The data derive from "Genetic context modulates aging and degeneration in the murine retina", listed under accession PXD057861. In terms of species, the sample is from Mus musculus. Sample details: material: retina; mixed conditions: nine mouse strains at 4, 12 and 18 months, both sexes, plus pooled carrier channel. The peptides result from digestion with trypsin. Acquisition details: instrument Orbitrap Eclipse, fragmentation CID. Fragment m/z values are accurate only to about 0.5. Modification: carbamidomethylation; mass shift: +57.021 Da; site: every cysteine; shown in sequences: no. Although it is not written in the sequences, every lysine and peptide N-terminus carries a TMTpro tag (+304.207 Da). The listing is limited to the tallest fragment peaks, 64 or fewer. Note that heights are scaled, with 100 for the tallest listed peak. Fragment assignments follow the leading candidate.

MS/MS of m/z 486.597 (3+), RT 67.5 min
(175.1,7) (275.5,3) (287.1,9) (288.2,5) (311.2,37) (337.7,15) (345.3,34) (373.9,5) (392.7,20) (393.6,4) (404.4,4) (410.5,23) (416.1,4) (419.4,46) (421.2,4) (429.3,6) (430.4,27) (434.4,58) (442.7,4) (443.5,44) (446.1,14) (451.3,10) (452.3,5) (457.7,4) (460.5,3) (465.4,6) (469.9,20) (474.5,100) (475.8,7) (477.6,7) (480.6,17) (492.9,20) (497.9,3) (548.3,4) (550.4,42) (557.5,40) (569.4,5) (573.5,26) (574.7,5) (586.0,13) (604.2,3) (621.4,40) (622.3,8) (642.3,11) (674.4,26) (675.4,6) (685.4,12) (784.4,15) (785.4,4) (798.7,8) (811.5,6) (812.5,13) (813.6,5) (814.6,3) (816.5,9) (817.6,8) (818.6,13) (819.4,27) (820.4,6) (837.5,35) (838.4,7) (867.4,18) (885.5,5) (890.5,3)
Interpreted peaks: 175.1 [y1+ +R], 345.3 [y3+ +GI], 474.5 [y4+ +E], 573.5 [y5+ +V], 287.1 [y5++], 674.4 [y6+ +T], 337.7 [y6++], 837.5 [y7+ +Y], 419.4 [y7++], 550.4 [b2+ +NM], 621.4 [b3+ +A], 311.2 [b3++], 784.4 [b4+ +Y], 392.7 [b4++], 885.5 [b5+ +T], 443.5 [b5++], 492.9 [b6++ +V], 557.5 [b7++ +E], 586.0 [b8++ +G], 642.3 [b9++ +I], 819.4 [y7-H2O+], 410.5 [y7-H2O++], 867.4 [b5-H2O+], 434.4 [b5-H2O++], 548.3 [b7-H2O++], 574.7 [y5+ 13C], 622.3 [b3+ 13C], 675.4 [y6+ 13C], 785.4 [b4+ 13C], 838.4 [y7+ 13C]
Interpretation: NMAYTVEGIR
Probability correct: 0.99
Modifications: only the fixed ones
Chemical formula: C57[13C]7H105N15[15N]2O19S
Explained intensity: 74%
Backbone bonds with an ion: 8 of 9
Protein match: Cytochrome b-c1 complex subunit 2, mitochondrial (Uqcrc2, Q9DB77)
Protein positions: 118-127
Protein's organism: Mus musculus
Observed mass: 1456.769 Da
Order not fixed by the main ion series: N1-M2